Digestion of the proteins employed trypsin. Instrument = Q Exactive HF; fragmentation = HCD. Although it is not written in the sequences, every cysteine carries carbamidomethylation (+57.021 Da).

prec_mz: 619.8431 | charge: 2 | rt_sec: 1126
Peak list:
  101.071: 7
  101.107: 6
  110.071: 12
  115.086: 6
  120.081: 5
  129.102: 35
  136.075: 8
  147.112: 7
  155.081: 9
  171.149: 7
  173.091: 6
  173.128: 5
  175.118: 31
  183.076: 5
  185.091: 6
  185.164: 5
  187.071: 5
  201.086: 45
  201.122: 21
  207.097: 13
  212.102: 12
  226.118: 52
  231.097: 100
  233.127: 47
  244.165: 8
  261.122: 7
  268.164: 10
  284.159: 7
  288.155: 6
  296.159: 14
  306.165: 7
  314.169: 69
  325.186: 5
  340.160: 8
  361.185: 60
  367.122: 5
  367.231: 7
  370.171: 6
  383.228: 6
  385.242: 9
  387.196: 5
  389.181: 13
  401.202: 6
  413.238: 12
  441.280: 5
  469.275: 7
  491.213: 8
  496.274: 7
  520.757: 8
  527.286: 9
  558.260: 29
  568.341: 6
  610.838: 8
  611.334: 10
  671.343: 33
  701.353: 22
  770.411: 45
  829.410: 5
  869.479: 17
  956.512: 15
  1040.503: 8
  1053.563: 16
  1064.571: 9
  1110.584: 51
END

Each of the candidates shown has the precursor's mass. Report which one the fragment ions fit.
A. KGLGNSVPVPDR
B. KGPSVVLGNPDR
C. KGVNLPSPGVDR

B
Matched b and y ions: 6 for A, 13 for B and 5 for C.

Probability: 99%
Peak assignments: 101.107 = a1+; 175.118 = y1+; 284.159 = int(PSV); 370.171 = y3-NH3+; 383.228 = int(PSVV); 387.196 = y3+; 441.280 = a5+; 469.275 = b5+; 527.286 = y10++; 558.260 = y5+; 568.341 = b6+; 610.838 = prec-H2O++; 611.334 = prec-NH3++; 671.343 = y6+; 770.411 = y7+; 869.479 = y8+; 956.512 = y9+; 1053.563 = y10+; 1064.571 = b11+; 1110.584 = y11+